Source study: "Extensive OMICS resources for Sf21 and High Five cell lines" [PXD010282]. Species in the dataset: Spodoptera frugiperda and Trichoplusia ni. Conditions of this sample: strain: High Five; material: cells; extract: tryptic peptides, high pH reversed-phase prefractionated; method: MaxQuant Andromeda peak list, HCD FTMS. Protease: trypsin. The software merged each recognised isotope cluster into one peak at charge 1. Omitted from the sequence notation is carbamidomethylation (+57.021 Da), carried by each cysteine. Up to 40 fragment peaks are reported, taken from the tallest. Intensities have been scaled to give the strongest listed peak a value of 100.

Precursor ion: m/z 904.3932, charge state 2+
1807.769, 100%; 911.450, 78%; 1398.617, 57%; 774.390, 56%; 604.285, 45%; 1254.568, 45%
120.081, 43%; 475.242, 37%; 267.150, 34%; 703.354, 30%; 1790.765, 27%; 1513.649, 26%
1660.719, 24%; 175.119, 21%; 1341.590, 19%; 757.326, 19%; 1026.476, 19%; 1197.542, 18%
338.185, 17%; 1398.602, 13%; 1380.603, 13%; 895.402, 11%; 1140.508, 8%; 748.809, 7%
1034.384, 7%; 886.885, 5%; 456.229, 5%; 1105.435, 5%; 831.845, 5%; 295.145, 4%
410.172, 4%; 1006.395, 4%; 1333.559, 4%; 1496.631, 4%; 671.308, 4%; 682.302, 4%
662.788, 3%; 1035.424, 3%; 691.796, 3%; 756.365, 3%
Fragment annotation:
| m/z | ion |
|---|---|
| 120.081 | imm. F |
| 175.119 | y1 |
| 267.150 | a2 |
| 295.145 | b2 |
| 338.185 | y2 |
| 410.172 | b3 |
| 475.242 | y3 |
| 604.285 | y4 |
| 662.788 | y12-NH3^2 |
| 671.308 | y12^2 |
| 703.354 | y5 |
| 748.809 | y14-NH3^2 |
| 757.326 | y14^2 |
| 774.390 | y6 |
| 911.450 | y7 |
| 1026.476 | y8 |
| 1105.435 | b11 |
| 1197.542 | y10 |
| 1254.568 | y11 |
| 1333.559 | b13 |
| 1341.590 | y12 |
| 1380.603 | y13-H2O |
| 1398.617 | y13 |
| 1496.631 | y14-NH3 |
| 1513.649 | y14 |
| 1660.719 | y15 |
Assignment: FFDGSGGNDHAVEHYR (0.99)
Modified residues: none
Molecular formula: C79H106N24O26
Monoisotopic mass: 1806.7710 Da
Cleavages seen: 14 of 15
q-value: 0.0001
Precursor neutral mass: 1806.772 Da
Residues the ladder does not order: G7-N8